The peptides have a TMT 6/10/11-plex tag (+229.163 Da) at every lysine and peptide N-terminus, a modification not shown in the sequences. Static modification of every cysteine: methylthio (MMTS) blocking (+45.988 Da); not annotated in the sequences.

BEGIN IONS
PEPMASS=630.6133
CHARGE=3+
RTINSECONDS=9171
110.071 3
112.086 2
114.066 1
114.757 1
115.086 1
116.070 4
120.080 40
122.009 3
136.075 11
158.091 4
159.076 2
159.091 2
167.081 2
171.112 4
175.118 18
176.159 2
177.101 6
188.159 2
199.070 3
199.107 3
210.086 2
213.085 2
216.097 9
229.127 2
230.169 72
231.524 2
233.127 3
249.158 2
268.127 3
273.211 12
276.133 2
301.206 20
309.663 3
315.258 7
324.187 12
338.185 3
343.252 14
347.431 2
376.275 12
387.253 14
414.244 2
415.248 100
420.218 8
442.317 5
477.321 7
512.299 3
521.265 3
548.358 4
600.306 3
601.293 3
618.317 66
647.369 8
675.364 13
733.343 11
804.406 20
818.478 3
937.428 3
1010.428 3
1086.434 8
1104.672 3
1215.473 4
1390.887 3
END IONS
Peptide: ANPYECGFDPTSSAR (prob. 99%)
Calculated mass: 1888.8287 Da | Cleavages seen: 12 of 14 | Order not shown by the fragments: S12-A14
Assignments: y1 (175.118); y4 (420.218); y5 (521.265); y6 (618.317); y6++ (309.663); y7 (733.343); y9 (937.428); y10 (1086.434); y11 (1215.473); b1 (301.206); b2 (415.248); b3 (512.299); b4 (675.364); b5 (804.406); b7 (1010.428); y1-NH3 (158.091); y2-NH3 (229.127); y6-H2O (600.306); y6-NH3 (601.293); a1 (273.211); a2 (387.253); a4 (647.369); int SA (159.076); int PT-CO (171.112); int PT (199.107); int DP (213.085); immonium R-NH3 (112.086); immonium F (120.080); immonium Y (136.075); tag ion (230.169)

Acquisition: Organisms in this study: Mus musculus and Rattus norvegicus. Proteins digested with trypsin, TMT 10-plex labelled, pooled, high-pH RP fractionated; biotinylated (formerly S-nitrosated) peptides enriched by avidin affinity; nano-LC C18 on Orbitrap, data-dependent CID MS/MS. Digestion protease: trypsin. The mass spectrometer used for acquisition was Q Exactive HF.